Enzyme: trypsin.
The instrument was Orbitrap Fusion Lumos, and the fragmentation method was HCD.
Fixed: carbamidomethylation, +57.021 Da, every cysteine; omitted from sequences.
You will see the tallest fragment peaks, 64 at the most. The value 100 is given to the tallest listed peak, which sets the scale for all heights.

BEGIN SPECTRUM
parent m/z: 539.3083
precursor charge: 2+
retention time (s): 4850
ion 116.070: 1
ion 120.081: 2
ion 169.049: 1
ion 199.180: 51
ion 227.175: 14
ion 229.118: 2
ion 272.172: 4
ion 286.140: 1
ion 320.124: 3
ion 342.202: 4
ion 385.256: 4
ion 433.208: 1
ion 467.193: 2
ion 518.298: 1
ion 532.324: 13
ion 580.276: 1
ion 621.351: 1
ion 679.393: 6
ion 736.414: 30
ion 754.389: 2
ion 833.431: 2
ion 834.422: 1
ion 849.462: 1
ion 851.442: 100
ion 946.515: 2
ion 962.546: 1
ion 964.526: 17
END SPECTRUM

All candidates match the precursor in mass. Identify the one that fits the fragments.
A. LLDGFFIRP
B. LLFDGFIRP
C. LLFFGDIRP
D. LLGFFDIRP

Answer A: LLDGFFIRP. Matched b and y ions stand at 11 for A, 8 for B, 7 for C and 7 for D.

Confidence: high, 99%
Explained peaks:
| m/z | ion |
|---|---|
| 116.070 | y1+ |
| 272.172 | y2+ |
| 385.256 | y3+ |
| 532.324 | y4+ |
| 679.393 | y5+ |
| 736.414 | y6+ |
| 851.442 | y7+ |
| 964.526 | y8+ |
| 227.175 | b2+ |
| 342.202 | b3+ |
| 962.546 | b8+ |
| 833.431 | y7-H2O+ |
| 834.422 | y7-NH3+ |
| 946.515 | y8-H2O+ |
| 199.180 | a2+ |
| 229.118 | internal LD |
| 286.140 | internal LDG |
| 320.124 | internal DGF |
| 433.208 | internal LDGF |
| 467.193 | internal DGFF |
| 120.081 | immonium F |